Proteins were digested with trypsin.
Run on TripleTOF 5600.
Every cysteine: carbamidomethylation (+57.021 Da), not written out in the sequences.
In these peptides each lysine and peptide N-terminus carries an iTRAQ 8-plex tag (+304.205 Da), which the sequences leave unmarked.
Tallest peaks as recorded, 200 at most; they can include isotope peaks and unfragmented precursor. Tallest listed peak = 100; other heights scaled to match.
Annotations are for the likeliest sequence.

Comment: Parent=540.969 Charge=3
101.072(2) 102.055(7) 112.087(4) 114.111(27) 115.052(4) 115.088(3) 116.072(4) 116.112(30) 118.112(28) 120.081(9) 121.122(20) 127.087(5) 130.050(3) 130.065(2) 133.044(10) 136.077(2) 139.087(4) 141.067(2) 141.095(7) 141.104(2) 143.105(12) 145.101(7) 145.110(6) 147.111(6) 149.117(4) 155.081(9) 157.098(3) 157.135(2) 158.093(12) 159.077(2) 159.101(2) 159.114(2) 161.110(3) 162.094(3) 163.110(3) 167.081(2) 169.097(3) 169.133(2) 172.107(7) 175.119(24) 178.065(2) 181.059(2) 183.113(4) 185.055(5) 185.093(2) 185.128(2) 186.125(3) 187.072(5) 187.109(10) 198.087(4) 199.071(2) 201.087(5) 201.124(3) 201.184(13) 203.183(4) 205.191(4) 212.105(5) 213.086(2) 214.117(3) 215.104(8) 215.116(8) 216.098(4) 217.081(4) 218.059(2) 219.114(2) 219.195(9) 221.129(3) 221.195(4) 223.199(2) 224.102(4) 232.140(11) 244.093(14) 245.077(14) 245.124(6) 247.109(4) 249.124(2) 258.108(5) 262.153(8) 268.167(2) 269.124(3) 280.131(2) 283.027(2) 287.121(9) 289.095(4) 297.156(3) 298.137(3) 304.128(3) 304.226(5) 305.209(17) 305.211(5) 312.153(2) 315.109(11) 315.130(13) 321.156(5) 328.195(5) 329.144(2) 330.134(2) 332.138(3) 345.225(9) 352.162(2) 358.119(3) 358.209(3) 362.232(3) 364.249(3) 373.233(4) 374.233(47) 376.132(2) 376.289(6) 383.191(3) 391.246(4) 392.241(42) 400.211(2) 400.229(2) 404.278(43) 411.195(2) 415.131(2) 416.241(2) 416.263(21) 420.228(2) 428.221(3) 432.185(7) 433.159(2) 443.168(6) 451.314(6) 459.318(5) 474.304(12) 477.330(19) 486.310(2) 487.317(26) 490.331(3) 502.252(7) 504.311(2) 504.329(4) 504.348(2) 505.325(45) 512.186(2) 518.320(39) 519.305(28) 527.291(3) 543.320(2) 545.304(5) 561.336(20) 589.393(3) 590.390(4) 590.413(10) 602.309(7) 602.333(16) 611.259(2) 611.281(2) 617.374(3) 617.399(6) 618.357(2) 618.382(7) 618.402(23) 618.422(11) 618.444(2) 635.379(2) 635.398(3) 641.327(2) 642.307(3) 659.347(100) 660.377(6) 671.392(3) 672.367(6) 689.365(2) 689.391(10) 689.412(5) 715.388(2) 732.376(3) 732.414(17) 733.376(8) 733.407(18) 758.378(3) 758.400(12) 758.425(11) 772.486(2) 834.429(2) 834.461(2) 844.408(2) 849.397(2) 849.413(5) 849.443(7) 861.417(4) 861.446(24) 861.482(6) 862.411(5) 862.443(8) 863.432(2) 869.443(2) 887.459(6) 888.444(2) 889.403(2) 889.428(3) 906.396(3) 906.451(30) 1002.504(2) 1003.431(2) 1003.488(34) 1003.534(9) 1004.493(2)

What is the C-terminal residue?
Residue: arginine (R).

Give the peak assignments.
175.119: y_1 | 262.153: y_2 | 474.304: y_4 | 561.336: y_5 | 689.391: y_6 | 849.413: y_7 | 906.451: y_8 | 1003.488: y_9 | 502.252: y_9^2 | 392.241: b_1 | 505.325: b_2 | 618.422: b_3 | 772.486: b_5 | 158.093: y_1-17 | 245.124: y_2-17 | 358.209: y_3-17 | 543.320: y_5-18 | 671.392: y_6-18 | 672.367: y_6-17 | 888.444: y_8-18 | 889.428: y_8-17 | 487.317: b_2-18 | 364.249: a_1 | 477.330: a_2 | 590.413: a_3 | 268.167: int(LPG) | 315.109: int(PGC) | 443.168: int(PGCQ) | 101.072: imm. Q | 112.087: imm. R-17 | 133.044: imm. C(cam) | 305.211: intact tag | 114.111: reporter ion | 116.112: reporter ion | 118.112: reporter ion | 121.122: reporter ion | 1004.493: y_9 M+1

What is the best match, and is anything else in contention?
SLLPGCQSVISR, probability 0.99

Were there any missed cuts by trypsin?
None.

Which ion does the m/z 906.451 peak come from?
The m/z 906.451 peak is y_8, meaning the last 8 residues (GCQSVISR), charge 1+.

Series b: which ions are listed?
b1, b2, b3 and b5.